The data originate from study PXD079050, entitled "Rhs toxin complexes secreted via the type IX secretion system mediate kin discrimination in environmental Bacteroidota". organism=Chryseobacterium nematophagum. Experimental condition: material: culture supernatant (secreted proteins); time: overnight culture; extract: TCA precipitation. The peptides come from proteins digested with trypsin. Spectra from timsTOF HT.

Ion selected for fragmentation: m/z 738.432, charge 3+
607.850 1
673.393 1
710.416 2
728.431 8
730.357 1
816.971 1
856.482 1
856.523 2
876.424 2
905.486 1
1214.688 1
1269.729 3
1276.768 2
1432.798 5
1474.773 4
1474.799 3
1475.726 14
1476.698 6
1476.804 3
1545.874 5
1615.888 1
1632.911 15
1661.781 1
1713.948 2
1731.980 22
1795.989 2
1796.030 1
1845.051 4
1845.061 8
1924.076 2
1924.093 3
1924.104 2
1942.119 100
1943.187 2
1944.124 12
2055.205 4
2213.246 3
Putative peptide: TGIPIVSLYGNNKKPTAAQLK (0.99)
Modified residues: none
Molecular formula: C100H169N27O29
Calculated monoisotopic mass: 2212.2580 Da
Bonds covered: 10 of 20
Measured neutral mass: 2212.274 Da
Order not fixed by the main ion series: T1-G2, G10-K13, P15-K21
Explained peaks: {"internal-PIVSLY": 673.393, "y7-H2O": 710.416, "y7": 728.431, "y8": 856.523, "y12": 1269.729, "y13": 1432.798, "y14": 1545.874, "y15-NH3": 1615.888, "y15": 1632.911, "y16": 1731.980, "y17": 1845.061, "y18-H2O": 1924.104, "y18": 1942.119, "y19": 2055.205}